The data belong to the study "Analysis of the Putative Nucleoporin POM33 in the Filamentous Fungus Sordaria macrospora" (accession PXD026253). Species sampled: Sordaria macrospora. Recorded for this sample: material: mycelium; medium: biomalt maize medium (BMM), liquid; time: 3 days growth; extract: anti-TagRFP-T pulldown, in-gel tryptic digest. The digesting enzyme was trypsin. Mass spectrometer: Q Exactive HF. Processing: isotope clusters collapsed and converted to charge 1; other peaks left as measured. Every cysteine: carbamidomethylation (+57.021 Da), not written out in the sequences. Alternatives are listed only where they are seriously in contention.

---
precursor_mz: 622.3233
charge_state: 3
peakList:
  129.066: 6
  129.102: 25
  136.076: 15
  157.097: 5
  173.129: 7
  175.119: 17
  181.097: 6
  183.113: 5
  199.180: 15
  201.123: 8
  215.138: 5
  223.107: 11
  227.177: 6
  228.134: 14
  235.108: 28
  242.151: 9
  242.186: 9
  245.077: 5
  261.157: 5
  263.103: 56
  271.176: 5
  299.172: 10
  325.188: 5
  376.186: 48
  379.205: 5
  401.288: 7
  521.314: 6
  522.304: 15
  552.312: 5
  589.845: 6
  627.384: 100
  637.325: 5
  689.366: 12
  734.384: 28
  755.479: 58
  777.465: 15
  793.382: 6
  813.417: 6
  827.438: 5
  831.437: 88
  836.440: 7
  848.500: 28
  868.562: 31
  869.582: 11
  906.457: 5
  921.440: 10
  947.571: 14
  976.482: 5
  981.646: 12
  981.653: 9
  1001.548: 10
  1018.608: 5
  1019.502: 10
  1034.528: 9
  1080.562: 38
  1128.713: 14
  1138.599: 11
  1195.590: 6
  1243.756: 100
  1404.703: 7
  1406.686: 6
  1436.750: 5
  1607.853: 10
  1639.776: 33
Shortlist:
1) GAEDLVAAHGIPPDFLSR 99%
PTMs: none | Chemical formula: C83H129N23O26 | Theoretical neutral mass: 1863.9479 Da | Intensity explained: 19% | Cleavages seen: 10 of 17 | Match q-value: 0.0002 | Species: Sordaria macrospora | Precursor neutral mass: 1863.948 Da
Fragment ions: b2 at 129.07 | y1 at 175.12 | y4 at 522.30 | y5 at 637.33 | y6 at 734.38 | y7 at 831.44 | b10 at 921.44 | y9 at 1001.55 | b11 at 1034.53 | y10 at 1138.60 | y15 at 1607.85